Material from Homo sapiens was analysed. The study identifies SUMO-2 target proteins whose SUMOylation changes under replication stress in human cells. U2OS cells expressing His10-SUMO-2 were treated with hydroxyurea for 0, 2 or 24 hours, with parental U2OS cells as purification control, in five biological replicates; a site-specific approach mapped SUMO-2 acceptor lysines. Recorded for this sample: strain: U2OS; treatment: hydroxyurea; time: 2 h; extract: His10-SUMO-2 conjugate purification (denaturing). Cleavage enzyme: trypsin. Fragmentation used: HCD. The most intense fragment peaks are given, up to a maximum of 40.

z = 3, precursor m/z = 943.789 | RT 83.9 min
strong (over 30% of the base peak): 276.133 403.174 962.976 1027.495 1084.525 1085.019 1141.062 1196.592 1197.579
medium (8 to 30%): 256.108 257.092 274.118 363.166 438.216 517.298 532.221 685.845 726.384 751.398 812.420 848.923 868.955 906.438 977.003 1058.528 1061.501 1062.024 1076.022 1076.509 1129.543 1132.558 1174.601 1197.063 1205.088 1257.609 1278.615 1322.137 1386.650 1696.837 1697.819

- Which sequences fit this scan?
  WSFQLNELDNMNSTERISFLQEK
ID confidence: firm, 99%
Next best: nothing close

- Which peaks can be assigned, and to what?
  256.108 b2-H2O+, 274.118 b2+, 276.133 internal-FQ, 363.166 internal-SFQ, 403.174 b3-H2O+, 517.298 y4+, 532.221 b4-NH3+, 726.384 y12++, 751.398 y6+, 848.923 y14++, 906.438 y15++, 962.976 y16++, 1027.495 y17++, 1084.525 y18++, 1085.019 y18++ isotope, 1132.558 y19-NH3++, 1141.062 y19++, 1196.592 y20-NH3++, 1205.088 y20++, 1278.615 y21++, 1322.137 y22++, 1696.837 y14+

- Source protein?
  AT-rich interactive domain-containing protein 4A (ARID4A, P29374), residues 1170 to 1192.

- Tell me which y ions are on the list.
  y4, y6, y12, y14, y15, y16, y17, y18, y19, y20, y21 and y22.

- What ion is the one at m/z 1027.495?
  m/z 1027.495 corresponds to y17++, i.e. the last 17 residues (ELDNMNSTERISFLQEK), charge 2+.

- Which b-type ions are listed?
  b2.